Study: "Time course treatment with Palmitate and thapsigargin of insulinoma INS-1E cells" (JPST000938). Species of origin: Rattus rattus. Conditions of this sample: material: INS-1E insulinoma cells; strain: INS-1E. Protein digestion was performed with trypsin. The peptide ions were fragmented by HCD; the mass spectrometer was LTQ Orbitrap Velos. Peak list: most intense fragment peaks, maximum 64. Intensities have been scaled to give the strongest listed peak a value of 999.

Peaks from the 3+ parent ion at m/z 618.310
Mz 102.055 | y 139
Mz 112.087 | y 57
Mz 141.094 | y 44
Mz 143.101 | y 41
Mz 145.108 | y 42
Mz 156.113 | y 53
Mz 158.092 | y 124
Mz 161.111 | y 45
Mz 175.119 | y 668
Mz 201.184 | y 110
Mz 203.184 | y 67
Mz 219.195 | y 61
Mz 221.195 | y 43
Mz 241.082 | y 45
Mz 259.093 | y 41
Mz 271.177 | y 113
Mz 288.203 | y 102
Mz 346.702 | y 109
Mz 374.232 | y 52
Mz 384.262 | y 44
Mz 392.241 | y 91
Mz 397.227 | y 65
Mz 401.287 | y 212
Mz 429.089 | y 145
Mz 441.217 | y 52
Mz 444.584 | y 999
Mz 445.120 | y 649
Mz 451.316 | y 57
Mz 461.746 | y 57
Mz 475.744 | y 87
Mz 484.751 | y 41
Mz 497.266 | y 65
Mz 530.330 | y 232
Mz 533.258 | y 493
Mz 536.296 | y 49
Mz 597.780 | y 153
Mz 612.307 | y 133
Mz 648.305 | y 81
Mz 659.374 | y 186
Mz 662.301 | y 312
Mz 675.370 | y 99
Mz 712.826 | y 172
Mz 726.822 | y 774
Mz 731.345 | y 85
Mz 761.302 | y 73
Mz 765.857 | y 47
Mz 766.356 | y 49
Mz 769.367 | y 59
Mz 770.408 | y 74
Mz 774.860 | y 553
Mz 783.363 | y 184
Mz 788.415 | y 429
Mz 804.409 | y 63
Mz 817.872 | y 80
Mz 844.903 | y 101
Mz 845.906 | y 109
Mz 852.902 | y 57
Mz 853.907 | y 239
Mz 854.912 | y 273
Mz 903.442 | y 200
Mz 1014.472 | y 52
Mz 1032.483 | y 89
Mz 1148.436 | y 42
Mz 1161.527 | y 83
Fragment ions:
imm(E)	102.055
imm(R-NH3)	112.087
y1-NH3	158.092
y1	175.119
internal EE-H2O	241.082
internal EE	259.093
y2-NH3	271.177
y2	288.203
b4 2+	346.702
y3-NH3	384.262
b1	392.241
y3	401.287
b6 2+	475.744
y4	530.330
b7 2+	533.258
b3	536.296
b8 2+	597.780
prec-H2O 3+	612.307
y5	659.374
b9 2+	662.301
b4-NH3	675.370
b10 2+	726.822
y12 2+	731.345
y6-H2O	770.408
b11 2+	783.363
y6	788.415
b5-NH3	804.409
y7	903.442
y8-H2O	1014.472
y8	1032.483
y9	1161.527
ID: (+304.21)-SSGREEDEEELLR (confidence 99%)
Formula: C68[13C]7H125N22[15N]O31
Share of listed intensity explained: 54%
Observed mass: 1851.908 Da